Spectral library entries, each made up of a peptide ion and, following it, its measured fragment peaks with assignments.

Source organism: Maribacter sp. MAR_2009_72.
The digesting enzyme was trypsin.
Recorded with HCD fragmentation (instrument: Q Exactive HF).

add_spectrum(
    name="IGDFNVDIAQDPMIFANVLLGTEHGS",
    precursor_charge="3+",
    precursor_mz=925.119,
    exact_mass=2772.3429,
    peaks={199.180: 0.22, 201.124: 0.57, 211.144: 0.30, 227.176: 0.19, 229.121: 0.39, 244.093: 0.18, 261.159: 0.19, 273.108: 0.36, 284.197: (0.31, "internal LLG"), 300.128: (0.56, "y(3)"), 315.130: (0.18, "internal AQD"), 333.155: (0.21, "internal FAN"), 386.192: 0.22, 402.245: 0.66, 455.214: 0.19, 473.227: 0.60, 517.272: 0.41, 530.223: (0.44, "y(5)"), 530.327: 0.21, 534.306: 0.40, 568.297: 0.27, 569.231: (0.18, "y(6)-H2O"), 586.311: 0.22, 587.239: (1.00, "y(6)"), 601.297: 0.18, 629.291: (0.23, "b(6)-NH3"), 643.305: 0.77, 646.319: (0.34, "b(6)"), 700.325: (0.74, "y(7)"), 761.340: (0.35, "b(7)"), 763.343: 0.30, 795.400: (0.22, "y(8)-H2O"), 798.381: 0.19, 801.490: 0.31, 813.410: (0.93, "y(8)"), 857.421: 0.19, 874.431: (0.48, "b(8)"), 878.360: 0.40, 912.484: (0.25, "y(9)"), 917.420: 0.26, 930.527: 0.27, 991.458: 0.31, 1026.523: (0.50, "y(10)"), 1048.473: 0.88, 1073.529: (0.24, "b(10)"), 1077.600: 0.39, 1080.531: (0.19, "y(11)-NH3"), 1087.523: 0.22, 1097.560: (0.47, "y(11)"), 1149.522: 0.91, 1188.552: (0.89, "b(11)"), 1192.609: 0.18, 1227.598: (0.24, "y(12)-NH3"), 1244.622: (0.73, "y(12)"), 1249.644: 0.60, 1262.605: 0.86, 1357.705: (0.19, "y(13)"), 1364.673: 0.67, 1375.671: 0.19, 1416.645: (0.63, "b(13)"), 1435.703: 0.55, 1491.705: 0.20, 1529.737: (0.22, "b(14)"), 1564.752: 0.33}
)
Confidence: very high, 99%

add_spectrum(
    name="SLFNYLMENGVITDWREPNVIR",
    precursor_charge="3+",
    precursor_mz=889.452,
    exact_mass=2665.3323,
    peaks={199.181: 0.06, 201.124: (0.25, "b(2)"), 217.137: 0.05, 227.102: (0.06, "internal EP"), 227.176: 0.06, 250.119: (0.05, "internal NY-CO"), 262.119: (0.27, "internal FN"), 278.114: (0.05, "internal NY"), 303.171: 0.04, 348.192: (0.07, "b(3)"), 380.159: 0.04, 386.215: 0.06, 391.202: 0.04, 417.214: 0.06, 425.180: (0.11, "internal FNY"), 445.210: (0.05, "b(4)-NH3"), 460.219: 0.04, 462.235: (0.06, "b(4)"), 493.244: 0.08, 535.300: (0.45, "y(8)++"), 580.274: 0.07, 598.371: (0.14, "y(5)"), 601.321: 0.19, 607.289: (0.05, "b(5)-H2O"), 608.272: (0.08, "b(5)-NH3"), 619.276: 0.05, 625.296: (0.10, "b(5)"), 643.334: (0.05, "y(10)++"), 693.363: 0.04, 699.877: (0.07, "y(11)++"), 714.409: 0.06, 717.380: 0.05, 721.364: 0.04, 727.411: (0.04, "y(6)"), 777.925: (0.14, "y(13)++"), 826.418: 0.04, 827.501: 0.04, 834.944: (0.28, "y(14)++"), 843.436: 0.07, 846.419: 0.06, 899.466: (0.39, "y(15)++"), 947.477: 0.04, 956.498: 0.09, 956.978: 0.05, 957.521: 0.07, 964.987: (1.00, "y(16)++"), 1013.018: (0.06, "y(17)-NH3++"), 1021.529: (0.91, "y(17)++"), 1046.521: 0.05, 1052.559: (0.04, "y(8)-NH3"), 1069.592: (0.25, "y(8)"), 1094.541: (0.04, "y(18)-NH3++"), 1103.064: (0.39, "y(18)++"), 1135.582: 0.04, 1151.572: (0.08, "y(19)-NH3++"), 1152.553: 0.04, 1160.089: (0.36, "y(19)++"), 1172.549: 0.04, 1205.648: 0.07, 1225.106: (0.06, "y(20)-NH3++"), 1233.620: (0.22, "y(20)++"), 1268.644: (0.06, "y(10)-NH3"), 1319.608: 0.06, 1381.719: (0.05, "y(11)-NH3")}
)
Confidence: very high, 99%

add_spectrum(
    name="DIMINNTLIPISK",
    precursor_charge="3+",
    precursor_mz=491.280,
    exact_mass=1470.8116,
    peaks={102.055: 0.07, 104.053: (0.19, "imm(M)"), 110.072: 0.09, 120.081: 0.25, 129.102: (0.17, "y(1)-H2O"), 130.065: 0.05, 130.087: (0.07, "y(1)-NH3"), 136.076: 0.14, 141.102: 0.05, 147.113: (0.09, "y(1)"), 148.060: 0.04, 156.102: 0.04, 158.093: 0.04, 159.092: 0.05, 172.115: 0.05, 173.129: 0.14, 175.119: 0.42, 183.113: 0.06, 183.149: (0.11, "internal IP-CO"), 185.165: 0.04, 187.142: 0.03, 197.128: (0.07, "internal TL-H2O"), 199.181: (0.06, "internal LI-CO"), 201.123: (1.00, "a(2)"), 203.102: 0.06, 210.124: 0.03, 211.145: (0.06, "internal IP"), 215.139: (0.10, "internal TL"), 216.135: (0.07, "y(2)-H2O"), 217.137: (0.25, "internal IM-CO"), 222.645: (0.03, "y(4)++"), 227.175: (0.04, "internal LI"), 228.135: (0.03, "internal IN"), 229.093: (0.04, "internal NN"), 229.118: (0.25, "b(2)"), 234.145: (0.24, "y(2)"), 243.134: 0.04, 245.131: (0.06, "internal IM"), 273.119: 0.07, 274.120: 0.07, 298.176: (0.07, "internal PIS"), 304.095: 0.05, 312.129: 0.04, 347.230: (0.04, "y(3)"), 359.174: (0.05, "internal MIN"), 360.159: (0.09, "b(3)"), 375.235: 0.04, 377.196: 0.14, 385.170: 0.04, 390.148: 0.04, 419.240: 0.22, 444.281: (0.60, "y(4)"), 473.245: (0.05, "b(4)"), 474.237: 0.10, 476.262: 0.05, 488.319: 0.06, 556.257: 0.03, 557.367: (0.19, "y(5)"), 591.293: 0.10, 603.347: 0.12, 652.328: 0.07, 670.449: (0.10, "y(6)"), 702.409: 0.06, 782.410: 0.04}
)
Confidence: very high, 99%